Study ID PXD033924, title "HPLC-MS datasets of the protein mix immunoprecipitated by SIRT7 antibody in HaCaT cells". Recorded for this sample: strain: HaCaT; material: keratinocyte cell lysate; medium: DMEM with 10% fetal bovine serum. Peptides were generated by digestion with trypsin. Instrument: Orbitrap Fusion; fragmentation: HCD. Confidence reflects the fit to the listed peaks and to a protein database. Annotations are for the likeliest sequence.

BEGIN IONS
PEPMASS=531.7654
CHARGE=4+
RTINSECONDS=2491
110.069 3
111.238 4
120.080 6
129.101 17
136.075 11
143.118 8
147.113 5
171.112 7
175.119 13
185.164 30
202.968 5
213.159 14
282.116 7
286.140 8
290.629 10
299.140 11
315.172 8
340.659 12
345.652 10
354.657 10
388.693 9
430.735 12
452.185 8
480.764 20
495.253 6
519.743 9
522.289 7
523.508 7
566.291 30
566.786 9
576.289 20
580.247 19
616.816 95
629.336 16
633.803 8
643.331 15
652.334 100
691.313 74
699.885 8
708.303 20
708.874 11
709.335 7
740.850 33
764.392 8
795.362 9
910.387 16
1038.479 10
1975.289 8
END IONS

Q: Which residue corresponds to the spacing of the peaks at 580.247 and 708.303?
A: Spacing 128.056 -> glutamine (Q), residue mass 128.059.

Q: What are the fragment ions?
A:
110.069 H immonium
175.119 y1+
282.116 b5-NH3++
290.629 b5++
345.652 b6-H2O++
354.657 b6++
430.735 y7++
452.185 b4+
495.253 y8++
566.291 y10++
580.247 b5+
616.816 y11++
643.331 y12-H2O++
652.334 y12++
708.303 b6+
708.874 y13++
764.392 y14-NH3++

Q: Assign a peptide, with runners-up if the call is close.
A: QDHAQQLATAAEEREASLR
Confidence: firm, 99%
Not ruled out: -

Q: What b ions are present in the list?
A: b4, b5 and b6.